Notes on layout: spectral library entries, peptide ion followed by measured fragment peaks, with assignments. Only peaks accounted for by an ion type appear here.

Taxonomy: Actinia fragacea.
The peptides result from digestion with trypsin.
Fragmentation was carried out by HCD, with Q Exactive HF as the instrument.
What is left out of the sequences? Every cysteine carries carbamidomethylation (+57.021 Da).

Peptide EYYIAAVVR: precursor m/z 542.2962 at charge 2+
136.076; 100 [immonium Y]
515.330; 84 [y5+]
265.118; 48 [a2+]
791.476; 43 [y7+]
628.414; 42 [y6+]
175.119; 32 [y1+]
444.293; 25 [y4+]
293.113; 21 [b2+]
102.055; 9 [a1+]
438.165; 8 [b3-H2O+]
257.161; 8 [y2-NH3+]
242.150; 7 [internal AAV]
274.188; 7 [y2+]
Chance of being right: 99%